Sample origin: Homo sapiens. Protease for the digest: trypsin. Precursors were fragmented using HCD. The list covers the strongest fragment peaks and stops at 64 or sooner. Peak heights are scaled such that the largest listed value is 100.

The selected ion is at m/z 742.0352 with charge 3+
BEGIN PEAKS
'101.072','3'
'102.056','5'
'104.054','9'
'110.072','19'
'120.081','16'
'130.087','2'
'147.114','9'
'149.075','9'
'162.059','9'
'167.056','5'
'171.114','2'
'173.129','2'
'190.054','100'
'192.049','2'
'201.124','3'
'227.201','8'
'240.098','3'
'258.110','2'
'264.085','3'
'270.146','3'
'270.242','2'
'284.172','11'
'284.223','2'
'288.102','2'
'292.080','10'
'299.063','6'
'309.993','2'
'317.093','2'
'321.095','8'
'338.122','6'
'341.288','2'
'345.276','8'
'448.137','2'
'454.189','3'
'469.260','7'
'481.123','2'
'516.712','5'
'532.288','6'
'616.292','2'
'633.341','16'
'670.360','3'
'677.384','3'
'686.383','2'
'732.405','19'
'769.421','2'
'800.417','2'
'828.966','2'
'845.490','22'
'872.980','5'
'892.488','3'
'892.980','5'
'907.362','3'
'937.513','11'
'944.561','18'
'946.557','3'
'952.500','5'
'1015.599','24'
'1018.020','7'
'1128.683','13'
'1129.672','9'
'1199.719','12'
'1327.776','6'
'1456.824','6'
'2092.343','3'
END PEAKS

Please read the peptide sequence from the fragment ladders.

The precursor m/z of 742.0352 at charge 3+ translates to a neutral mass of 2223.084 Da.

The y ions, taken from the C-terminus, build up from water plus a proton (19.018):
y1 147.114: +128.096 = K
y2 284.172: +137.058 = H
y4 532.288: +248.116 = a gap that may be F + T (this step gives no order)
y5 633.341: +101.053 = T
y6 732.405: +99.064 = V
y7 845.490: +113.085 = L/I
y8 944.561: +99.071 = V
y9 1015.599: +71.038 = A
y10 1128.683: +113.084 = L/I
y11 1199.719: +71.036 = A
y12 1327.776: +128.057 = Q
y13 1456.824: +129.048 = E
Last y ion to MH+: 767.27 = a gap (residues unknown)

The b ions, taken from the N-terminus, build up from a proton (1.007):
b1 190.054: +189.047 = M(+15.99) with the terminal +42.01
b2 321.095: +131.041 = M
b3 481.123: +160.028 = C(+57.02)

Joining the ladders at b 481.123 and y 1456.824: 287.15 = a gap that may be M + R (this step gives no order)

Reading, N- to C-terminus: [Acetyl]-M[Oxidation]MC[Carbamidomethyl]{287.15}EQALAVLVT{248.116}HK (unresolved stretches are given as masses). L stands for leucine or isoleucine, which have the same mass.

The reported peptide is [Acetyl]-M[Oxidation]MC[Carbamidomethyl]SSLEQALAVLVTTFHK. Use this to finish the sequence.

287.15: SSL, 287.148 by calculation
248.116: TF, 248.116 by calculation
Its calculated mass is 2223.074 Da, and the precursor gives 2223.084.

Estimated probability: 95%
Identified fragments: 147.114 y1, 284.172 y2, 532.288 y4, 633.341 y5, 732.405 y6, 845.490 y7, 944.561 y8, 1015.599 y9, 1128.683 y10, 1199.719 y11, 1327.776 y12, 1456.824 y13, 828.966 y15 2+, 952.500 y17 2+, 1018.020 y18 2+, 190.054 b1, 321.095 b2, 481.123 b3, 130.087 y1-NH3, 162.059 a1, 171.114 AV internal, 173.129 SL-CO internal, 201.124 SL internal, 240.098 EQ-H2O internal, 258.110 EQ internal, 264.085 MC[Carbamidomethyl]-CO internal, 292.080 MC[Carbamidomethyl] internal, 101.072 immonium Q, 102.056 immonium E, 104.054 immonium M, 110.072 immonium H, 120.081 immonium F